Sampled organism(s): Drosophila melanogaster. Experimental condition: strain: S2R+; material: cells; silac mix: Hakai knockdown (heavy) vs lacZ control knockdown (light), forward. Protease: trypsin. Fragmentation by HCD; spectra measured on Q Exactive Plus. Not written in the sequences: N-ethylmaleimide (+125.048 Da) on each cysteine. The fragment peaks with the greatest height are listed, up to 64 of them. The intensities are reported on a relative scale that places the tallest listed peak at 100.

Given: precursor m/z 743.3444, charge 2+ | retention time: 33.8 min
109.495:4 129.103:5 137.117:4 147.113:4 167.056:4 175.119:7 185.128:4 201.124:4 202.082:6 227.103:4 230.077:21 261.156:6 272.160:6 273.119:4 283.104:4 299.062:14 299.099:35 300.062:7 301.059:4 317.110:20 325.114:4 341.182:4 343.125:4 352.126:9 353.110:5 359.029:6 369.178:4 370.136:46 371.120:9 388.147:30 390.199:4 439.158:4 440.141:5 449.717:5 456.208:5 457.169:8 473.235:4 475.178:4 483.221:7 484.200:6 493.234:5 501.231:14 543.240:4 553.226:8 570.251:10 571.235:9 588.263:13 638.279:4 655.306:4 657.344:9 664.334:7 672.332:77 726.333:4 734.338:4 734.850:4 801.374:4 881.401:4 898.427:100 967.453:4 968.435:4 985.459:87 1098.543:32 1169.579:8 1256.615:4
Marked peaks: 898.427 -> y8, 985.459 -> y9, 672.332 -> y6, 370.136 -> b4-H2O, 299.099 -> b3-H2O, 1098.543 -> y10, 388.147 -> b4, 230.077 -> b2, 317.110 -> b3, 501.231 -> b5, 588.263 -> b6, 570.251 -> b6-H2O, 371.120 -> b4-NH3, 571.235 -> b6-NH3, 1169.579 -> y11, 483.221 -> b5-H2O, 484.200 -> b5-NH3, 202.082 -> a2, 272.160 -> internal SAL, 261.156 -> y2, 129.103 -> y1-H2O, 449.717 -> y8++, 493.234 -> y9++, 473.235 -> a5, 390.199 -> y3, 1256.615 -> y12, 967.453 -> y9-H2O, 227.103 -> internal PE, 201.124 -> internal LS, 273.119 -> internal NSA, 968.435 -> b10, 655.306 -> y6-NH3, 734.338 -> prec-H2O++, 801.374 -> y7, 881.401 -> y8-NH3, 147.113 -> y1, 185.128 -> internal AL, 638.279 -> internal PEPGQE
Candidate: DNSALSPEPGQENK
Confidence: very high
Elemental formula: C60H96N18O26
Precursor mass error: -0.0 ppm
Matched intensity: 81%
From protein: Vacuolar fusion protein MON1 homolog (Mon1, Q9VR38)
Protein's organism: Drosophila melanogaster
Observed mass: 1484.674 Da
Order not shown by the fragments: D1-N2, P9-G10